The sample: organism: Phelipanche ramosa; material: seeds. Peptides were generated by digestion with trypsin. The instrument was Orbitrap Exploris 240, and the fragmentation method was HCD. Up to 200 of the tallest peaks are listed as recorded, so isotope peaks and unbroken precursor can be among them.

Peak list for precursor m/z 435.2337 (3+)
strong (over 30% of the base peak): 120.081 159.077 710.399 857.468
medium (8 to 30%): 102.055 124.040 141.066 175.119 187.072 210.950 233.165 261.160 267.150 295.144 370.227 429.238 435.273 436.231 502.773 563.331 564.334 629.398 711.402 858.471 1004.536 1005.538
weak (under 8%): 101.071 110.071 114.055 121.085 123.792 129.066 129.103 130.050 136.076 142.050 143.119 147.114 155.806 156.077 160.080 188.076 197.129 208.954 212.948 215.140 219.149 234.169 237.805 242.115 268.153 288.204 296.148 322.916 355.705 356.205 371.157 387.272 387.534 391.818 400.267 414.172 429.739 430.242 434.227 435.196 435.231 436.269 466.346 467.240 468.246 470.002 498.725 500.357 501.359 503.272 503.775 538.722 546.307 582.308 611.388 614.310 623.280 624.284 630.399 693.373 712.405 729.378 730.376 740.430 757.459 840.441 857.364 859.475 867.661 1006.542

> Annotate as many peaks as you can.
y1 +K at 147.114; y3 +RP at 400.267; y4 +Y at 563.331; y5 +F at 710.399; y5++ at 355.705; y6 +F at 857.468; y6++ at 429.238; y7 +F at 1004.536; y7++ at 502.773; b2 +GE at 187.072; y1-H2O at 129.103; y4-NH3 at 546.307; y5-NH3 at 693.373; y6-NH3 at 840.441; a2 at 159.077; parent+++ at 435.231; internal IF-CO at 233.165; internal IF at 261.160; internal FF-CO at 267.150; internal FF at 295.144; internal FYR at 467.240; internal FFYR at 614.310; imm. E at 102.055; imm. F at 120.081; imm. Y at 136.076; imm. F isotope at 121.085; a2 isotope at 160.080; b2 isotope at 188.076; internal IF-CO isotope at 234.169; internal FF-CO isotope at 268.153; internal FF isotope at 296.148; y5++ isotope at 356.205; y6++ isotope at 429.739; y6++ 2nd isotope at 430.242; internal FYR isotope at 468.246; y7++ isotope at 503.272; y7++ 2nd isotope at 503.775; y4 isotope at 564.334; y5 isotope at 711.402; y5 2nd isotope at 712.405; y6 isotope at 858.471; y6 2nd isotope at 859.475; y7 isotope at 1005.538; y7 2nd isotope at 1006.542

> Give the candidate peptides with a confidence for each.
GEIFFFYRPK [very high]

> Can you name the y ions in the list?
y1, y3, y4, y5, y6 and y7.

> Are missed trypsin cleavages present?
No missed cleavages.

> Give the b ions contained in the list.
b2.

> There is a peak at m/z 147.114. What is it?
m/z 147.114 = y1; the last residue (K), charge 1+.